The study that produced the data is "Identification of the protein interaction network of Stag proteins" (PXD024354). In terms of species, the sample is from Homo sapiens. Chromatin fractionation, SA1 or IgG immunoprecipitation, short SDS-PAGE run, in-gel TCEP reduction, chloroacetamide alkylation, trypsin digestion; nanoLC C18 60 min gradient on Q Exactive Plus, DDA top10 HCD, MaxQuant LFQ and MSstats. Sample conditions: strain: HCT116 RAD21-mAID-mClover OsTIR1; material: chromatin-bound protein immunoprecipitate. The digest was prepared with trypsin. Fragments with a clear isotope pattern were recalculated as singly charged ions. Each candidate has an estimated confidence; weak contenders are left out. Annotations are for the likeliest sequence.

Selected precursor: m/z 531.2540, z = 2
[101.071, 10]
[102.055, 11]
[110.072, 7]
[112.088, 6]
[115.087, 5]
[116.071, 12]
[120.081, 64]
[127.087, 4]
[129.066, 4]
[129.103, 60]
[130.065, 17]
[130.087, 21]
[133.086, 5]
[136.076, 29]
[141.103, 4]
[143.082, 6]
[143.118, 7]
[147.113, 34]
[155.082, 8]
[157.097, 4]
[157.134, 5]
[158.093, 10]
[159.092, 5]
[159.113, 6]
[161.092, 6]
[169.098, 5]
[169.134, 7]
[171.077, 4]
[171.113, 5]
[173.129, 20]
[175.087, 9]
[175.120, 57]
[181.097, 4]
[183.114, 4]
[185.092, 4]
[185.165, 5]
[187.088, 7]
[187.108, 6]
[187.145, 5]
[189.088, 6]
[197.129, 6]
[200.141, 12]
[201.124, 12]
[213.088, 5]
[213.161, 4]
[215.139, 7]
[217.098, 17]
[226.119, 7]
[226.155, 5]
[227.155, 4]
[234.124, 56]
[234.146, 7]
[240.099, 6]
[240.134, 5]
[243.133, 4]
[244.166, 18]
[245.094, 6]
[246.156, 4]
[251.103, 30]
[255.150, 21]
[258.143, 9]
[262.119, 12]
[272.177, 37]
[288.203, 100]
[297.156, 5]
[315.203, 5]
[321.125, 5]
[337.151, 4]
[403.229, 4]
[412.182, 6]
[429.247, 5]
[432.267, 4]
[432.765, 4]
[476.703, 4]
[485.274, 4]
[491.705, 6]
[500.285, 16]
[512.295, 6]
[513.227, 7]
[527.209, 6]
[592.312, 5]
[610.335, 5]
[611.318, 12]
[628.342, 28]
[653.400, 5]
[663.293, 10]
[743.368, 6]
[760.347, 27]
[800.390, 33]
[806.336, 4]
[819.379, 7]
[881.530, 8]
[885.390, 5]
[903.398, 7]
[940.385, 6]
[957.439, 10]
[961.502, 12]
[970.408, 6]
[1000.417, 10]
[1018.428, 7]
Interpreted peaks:
175.120 → y1 +R
288.203 → y2 +I
403.229 → y3 +D
500.285 → y4 +P
628.342 → y5 +Q
743.368 → y6 +D
800.390 → y7 +G
262.119 → b2 +NF
158.093 → y1-NH3
610.335 → y5-H2O
611.318 → y5-NH3
245.094 → b2-NH3
234.124 → a2
101.071 → Imm-Q
112.088 → Imm-R-NH3
120.081 → Imm-F
Best candidate: NFGDQPDIR, 99%
Modified residues: none
Elemental formula: C45H68N14O16
Bond coverage: 7 of 8
Protein: Splicing factor 3B subunit 3 (SF3B3, Q15393)
Protein positions: 260-268
Taxon: Homo sapiens
Order taken from the database: N1-F2